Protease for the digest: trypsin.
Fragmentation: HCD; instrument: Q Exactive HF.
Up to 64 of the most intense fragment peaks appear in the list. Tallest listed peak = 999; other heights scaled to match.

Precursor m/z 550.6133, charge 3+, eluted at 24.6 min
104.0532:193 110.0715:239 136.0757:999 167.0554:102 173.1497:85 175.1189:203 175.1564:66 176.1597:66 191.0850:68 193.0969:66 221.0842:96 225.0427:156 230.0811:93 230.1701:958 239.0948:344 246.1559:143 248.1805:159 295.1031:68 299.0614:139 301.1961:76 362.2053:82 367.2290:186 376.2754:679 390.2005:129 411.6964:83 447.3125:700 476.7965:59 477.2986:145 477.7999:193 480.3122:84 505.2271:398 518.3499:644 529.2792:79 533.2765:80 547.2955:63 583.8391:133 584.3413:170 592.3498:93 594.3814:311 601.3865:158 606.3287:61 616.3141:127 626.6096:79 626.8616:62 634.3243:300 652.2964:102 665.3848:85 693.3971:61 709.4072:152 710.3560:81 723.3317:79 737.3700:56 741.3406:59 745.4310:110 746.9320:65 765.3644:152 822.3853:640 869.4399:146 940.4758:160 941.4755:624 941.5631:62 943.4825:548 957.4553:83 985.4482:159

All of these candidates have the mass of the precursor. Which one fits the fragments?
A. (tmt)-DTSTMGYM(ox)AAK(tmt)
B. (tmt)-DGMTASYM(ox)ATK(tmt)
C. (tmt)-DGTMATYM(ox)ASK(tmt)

Answer: A
b and y ion matches: 9 for A, 1 for B and 1 for C.

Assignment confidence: very strong
Assignments:
m/z 104.0532: immonium M
m/z 136.0757: immonium Y
m/z 230.1701: tag ion
m/z 376.2754: y(1)
m/z 447.3125: y(2)
m/z 518.3499: y(3)
m/z 529.2792: precursor-CH4SO³⁺
m/z 533.2765: b(3)
m/z 601.3865: y(4)-CH4SO
m/z 606.3287: a(4)
m/z 616.3141: b(4)-H2O
m/z 634.3243: b(4)
m/z 665.3848: y(4)
m/z 737.3700: a(5)
m/z 765.3644: b(5)
m/z 822.3853: b(6)
m/z 957.4553: a(7)
m/z 985.4482: b(7)